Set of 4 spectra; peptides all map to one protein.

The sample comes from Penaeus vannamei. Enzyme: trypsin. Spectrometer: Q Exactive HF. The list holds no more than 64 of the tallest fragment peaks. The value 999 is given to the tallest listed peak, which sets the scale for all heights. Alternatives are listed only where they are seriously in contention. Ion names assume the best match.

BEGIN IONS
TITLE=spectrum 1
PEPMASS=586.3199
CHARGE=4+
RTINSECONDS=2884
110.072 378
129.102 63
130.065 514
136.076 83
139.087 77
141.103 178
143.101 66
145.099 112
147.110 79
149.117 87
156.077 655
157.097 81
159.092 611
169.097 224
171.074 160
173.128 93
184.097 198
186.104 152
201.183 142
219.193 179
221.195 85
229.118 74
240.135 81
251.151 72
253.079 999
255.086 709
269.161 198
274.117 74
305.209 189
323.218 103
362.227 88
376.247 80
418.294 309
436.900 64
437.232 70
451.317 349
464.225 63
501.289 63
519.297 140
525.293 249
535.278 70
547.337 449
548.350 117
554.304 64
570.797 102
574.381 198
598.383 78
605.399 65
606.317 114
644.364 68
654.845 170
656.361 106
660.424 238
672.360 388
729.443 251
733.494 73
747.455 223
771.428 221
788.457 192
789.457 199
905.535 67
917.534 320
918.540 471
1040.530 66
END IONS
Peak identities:
156.077  y1 +H
269.161  y2 +I
519.297  y4 +HI
656.361  y5 +H
535.278  y10^2+
570.797  y11^2+ +A
606.317  y12^2+ +A
654.845  y13^2+ +P
436.900  y13^3+
418.294  b1 +[iTRAQ8plex]-L
547.337  b2 +E
660.424  b3 +I
747.455  b4 +S
251.151  y2-18
729.443  b4-18
240.135  internal PAA
110.072  imm H
159.092  imm W
437.232  y13^3+ M+1
Proposed peptide: [iTRAQ8plex]-LEISWTPAAGGDAIHHIIH [near certain]

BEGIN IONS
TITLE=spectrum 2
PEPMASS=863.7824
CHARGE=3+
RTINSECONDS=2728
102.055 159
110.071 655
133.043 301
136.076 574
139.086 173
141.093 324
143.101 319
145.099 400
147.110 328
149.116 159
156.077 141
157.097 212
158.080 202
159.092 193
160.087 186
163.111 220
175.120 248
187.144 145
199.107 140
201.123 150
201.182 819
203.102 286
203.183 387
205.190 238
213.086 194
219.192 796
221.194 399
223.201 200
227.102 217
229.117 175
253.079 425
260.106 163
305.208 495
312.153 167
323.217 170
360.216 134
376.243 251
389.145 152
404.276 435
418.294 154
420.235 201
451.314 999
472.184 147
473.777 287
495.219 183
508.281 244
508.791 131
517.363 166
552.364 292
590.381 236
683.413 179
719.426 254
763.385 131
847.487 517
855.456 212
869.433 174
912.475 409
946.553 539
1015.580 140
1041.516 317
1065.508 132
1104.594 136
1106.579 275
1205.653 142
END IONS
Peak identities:
451.314  y1 +K[iTRAQ8plex]
552.364  y2 +T
683.413  y3 +M
855.456  y5 +GD
912.475  y6 +G
1041.516  y7 +E
376.243  b1 +[iTRAQ8plex]-A
590.381  b3 +TL
719.426  b4 +E
847.487  b5 +Q
946.553  b6 +V
1106.579  b7 +C[Carbamidomethyl]
1205.653  b8 +V
389.145  internal C[Carbamidomethyl]VE
102.055  imm E
133.043  imm C(cam)
Proposed peptide: [iTRAQ8plex]-ATLEQVC[Carbamidomethyl]VETIEGGDMTK[iTRAQ8plex] [near certain]

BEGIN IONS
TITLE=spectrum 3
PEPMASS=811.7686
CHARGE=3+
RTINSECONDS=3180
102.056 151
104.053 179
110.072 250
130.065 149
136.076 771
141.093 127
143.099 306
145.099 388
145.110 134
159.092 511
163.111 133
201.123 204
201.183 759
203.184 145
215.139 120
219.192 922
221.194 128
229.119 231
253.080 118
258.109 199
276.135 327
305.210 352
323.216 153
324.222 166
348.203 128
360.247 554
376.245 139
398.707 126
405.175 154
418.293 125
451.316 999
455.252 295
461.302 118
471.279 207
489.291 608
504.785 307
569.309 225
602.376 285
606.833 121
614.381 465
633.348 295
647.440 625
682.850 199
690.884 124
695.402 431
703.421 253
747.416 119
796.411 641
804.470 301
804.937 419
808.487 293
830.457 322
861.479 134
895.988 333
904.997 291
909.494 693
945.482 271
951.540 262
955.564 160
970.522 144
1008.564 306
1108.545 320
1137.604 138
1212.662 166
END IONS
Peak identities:
451.316  y1 +K[iTRAQ8plex]
614.381  y2 +Y
830.457  y4 +SE
945.482  y5 +D
1108.545  y6 +Y
695.402  b3 +FK[iTRAQ8plex]D
348.203  b3^2+
808.487  b4 +I
955.564  b5 +F
1212.662  b7 +QE
606.833  b7^2+
405.175  internal FQE
102.056  imm E
136.076  imm Y
Proposed peptide: FK[iTRAQ8plex]DIFQEIYDSEYK[iTRAQ8plex] [near certain]

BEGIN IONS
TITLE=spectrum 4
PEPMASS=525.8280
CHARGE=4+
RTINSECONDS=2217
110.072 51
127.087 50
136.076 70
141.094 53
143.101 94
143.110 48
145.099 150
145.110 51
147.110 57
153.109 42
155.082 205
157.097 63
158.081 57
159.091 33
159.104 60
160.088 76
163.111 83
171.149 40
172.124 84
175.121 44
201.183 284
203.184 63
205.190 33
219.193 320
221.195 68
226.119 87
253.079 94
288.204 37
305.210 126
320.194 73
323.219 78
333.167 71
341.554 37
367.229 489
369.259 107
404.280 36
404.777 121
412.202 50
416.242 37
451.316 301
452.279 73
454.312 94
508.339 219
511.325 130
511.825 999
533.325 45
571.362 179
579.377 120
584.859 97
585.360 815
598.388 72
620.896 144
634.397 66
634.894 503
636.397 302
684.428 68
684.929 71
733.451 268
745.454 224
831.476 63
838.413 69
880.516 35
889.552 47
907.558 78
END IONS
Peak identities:
451.316  y1 +K[iTRAQ8plex]
508.339  y2 +G
579.377  y3 +A
636.397  y4 +G
733.451  y5 +P
367.229  y5^2+
369.259  b1^2+ +[iTRAQ8plex]-K[iTRAQ8plex]
404.777  b2^2+ +A
454.312  b3^2+ +V
511.825  b4^2+ +D
585.360  b5^2+ +F
634.894  b6^2+ +V
684.428  b7^2+ +V
127.087  internal PG-28
155.082  internal PG
226.119  internal PGA
305.210  whole tag
684.929  b7^2+ M+1
Proposed peptide: [iTRAQ8plex]-K[iTRAQ8plex]AVDFVVPGAGK[iTRAQ8plex] [near certain]

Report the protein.
isocitrate dehydrogenase (NADP(+)) (C7M84_010014, A0A3R7M382).

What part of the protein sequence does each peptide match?
KAVDFVVPGAGK (50-61), LEISWTPAAGGDAIHHIIH (62-80), FKDIFQEIYDSEYK (132-145), ATLEQVCVETIEGGDMTK (266-283).

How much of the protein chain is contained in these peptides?
The peptides cover 63 of the 320 residues, i.e. 20%.